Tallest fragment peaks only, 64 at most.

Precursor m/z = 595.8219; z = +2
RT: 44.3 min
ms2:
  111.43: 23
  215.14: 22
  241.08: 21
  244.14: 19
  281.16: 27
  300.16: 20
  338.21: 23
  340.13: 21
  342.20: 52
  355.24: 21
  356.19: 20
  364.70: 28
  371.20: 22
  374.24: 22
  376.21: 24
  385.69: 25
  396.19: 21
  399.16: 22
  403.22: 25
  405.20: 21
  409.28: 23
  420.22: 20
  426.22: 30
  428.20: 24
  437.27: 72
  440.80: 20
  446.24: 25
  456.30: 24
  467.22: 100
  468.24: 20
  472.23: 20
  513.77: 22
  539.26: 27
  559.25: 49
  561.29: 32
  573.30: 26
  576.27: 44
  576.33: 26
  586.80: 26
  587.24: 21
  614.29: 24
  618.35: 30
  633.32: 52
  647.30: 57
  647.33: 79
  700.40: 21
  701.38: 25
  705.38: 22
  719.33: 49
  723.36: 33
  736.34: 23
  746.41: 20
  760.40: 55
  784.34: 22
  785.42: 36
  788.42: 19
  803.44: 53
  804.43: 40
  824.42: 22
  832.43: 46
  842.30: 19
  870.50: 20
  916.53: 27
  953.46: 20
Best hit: ELVIYQGLNAA
Estimated probability: 0.98
Mods: none | Formula: C54H87N13O17 | Protein: Vitamin B12 receptor (CCNA_01826, A0A0H3C7I0) | Protein positions: 275-285 | Cleavage: one end was not made by the enzyme | Stretches of unproven order: E1-V3, I4-Y5, N9-A11
Fragment matches:
| m/z | ion |
|---|---|
| 215.14 | a2 |
| 342.20 | b3 |
| 356.19 | int. GLNA |
| 371.20 | y4-NH3 |
| 437.27 | b4-H2O |
| 573.30 | y6 |
| 618.35 | b5 |
| 719.33 | y7-NH3 |
| 746.41 | b6 |
| 785.42 | b7-H2O |
| 803.44 | b7 |
| 832.43 | y8-NH3 |
| 916.53 | b8 |

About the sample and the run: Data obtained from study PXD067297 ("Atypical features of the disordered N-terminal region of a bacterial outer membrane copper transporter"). The sample originates from Caulobacter vibrioides NA1000. The sample: strain: NA1000; medium: PYE. The peptides result from digestion with trypsin. The instrument used was timsTOF Pro.